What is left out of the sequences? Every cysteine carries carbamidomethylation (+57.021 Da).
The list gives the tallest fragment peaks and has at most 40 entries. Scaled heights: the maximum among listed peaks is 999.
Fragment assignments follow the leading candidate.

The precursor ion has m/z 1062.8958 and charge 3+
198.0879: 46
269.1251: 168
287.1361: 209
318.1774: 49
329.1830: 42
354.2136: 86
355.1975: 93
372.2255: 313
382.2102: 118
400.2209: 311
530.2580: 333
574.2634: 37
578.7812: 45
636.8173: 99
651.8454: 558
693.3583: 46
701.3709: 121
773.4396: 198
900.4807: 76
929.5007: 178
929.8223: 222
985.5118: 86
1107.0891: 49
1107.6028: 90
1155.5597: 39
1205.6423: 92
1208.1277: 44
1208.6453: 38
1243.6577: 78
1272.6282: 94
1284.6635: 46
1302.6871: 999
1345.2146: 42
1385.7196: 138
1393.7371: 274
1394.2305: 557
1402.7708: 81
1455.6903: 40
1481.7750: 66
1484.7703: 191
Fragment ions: 318.1774 (y3 +GNK) | 530.2580 (y5 +PD) | 900.4807 (y9) | 1205.6423 (y12 +PAH) | 1302.6871 (y13 +P) | 651.8454 (y13^2) | 1107.0891 (y23^2) | 1345.2146 (y28^2) | 1393.7371 (y29^2 +P) | 287.1361 (b4) | 400.2209 (b5 +L) | 701.3709 (b8 +PGF) | 1284.6635 (y13-H2O) | 198.0879 (b3-H2O) | 269.1251 (b4-H2O) | 382.2102 (b5-H2O) | 1455.6903 (b17-H2O) | 372.2255 (a5) | 329.1830 (internal-GSAL) | 574.2634 (internal-PGFANS) | 1394.2305 (y29^2+i)
Best candidate: AGSALPGFANSPAGSTSVVLVPPAHGTLVPDGNK via the M+1 peak (more likely than not); or AGSALPGFAN[Deamidated]SPAGSTSVVLVPPAHGTLVPDGNK (less likely)
The extra dalton could be deamidation or an isotope peak.
Taxon: Homo sapiens; Measured neutral mass: 3185.666 Da (M+1 peak)

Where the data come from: The sample analysed here came from Homo sapiens. enzyme=trypsin. Tandem mass spectra were obtained by HCD.